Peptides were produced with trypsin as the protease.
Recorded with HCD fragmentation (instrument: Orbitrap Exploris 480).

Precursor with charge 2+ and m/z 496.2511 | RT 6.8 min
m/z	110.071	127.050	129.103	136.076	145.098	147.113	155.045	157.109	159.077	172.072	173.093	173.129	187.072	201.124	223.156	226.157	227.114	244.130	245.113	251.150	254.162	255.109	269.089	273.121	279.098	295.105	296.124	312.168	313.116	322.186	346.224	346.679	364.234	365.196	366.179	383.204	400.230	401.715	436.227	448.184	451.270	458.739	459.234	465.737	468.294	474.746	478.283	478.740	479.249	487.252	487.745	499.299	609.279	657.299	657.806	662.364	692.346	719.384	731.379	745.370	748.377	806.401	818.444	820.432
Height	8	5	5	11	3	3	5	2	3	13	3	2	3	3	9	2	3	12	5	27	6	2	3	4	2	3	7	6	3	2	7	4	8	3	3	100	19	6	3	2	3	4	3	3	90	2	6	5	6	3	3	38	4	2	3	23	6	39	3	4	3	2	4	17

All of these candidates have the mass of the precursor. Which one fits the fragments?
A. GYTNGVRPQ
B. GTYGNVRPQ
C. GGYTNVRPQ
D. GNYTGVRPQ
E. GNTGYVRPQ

E - GNTGYVRPQ. Counting the matched b and y ions gives 4 for A, 5 for B, 4 for C, 6 for D and 9 for E.

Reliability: 0.99
What each peak is: 136.076 [imm. Y] | 155.045 [b2-NH3] | 159.077 [TG internal] | 172.072 [b2] | 244.130 [y2] | 254.162 [RP internal] | 255.109 [b3-H2O] | 273.121 [b3] | 313.116 [b4-NH3] | 366.179 [b7-NH3++] | 383.204 [y3-NH3] | 400.230 [y3] | 401.715 [y7-H2O++] | 458.739 [y8-H2O++] | 499.299 [y4] | 662.364 [y5] | 719.384 [y6] | 748.377 [b7] | 820.432 [y7]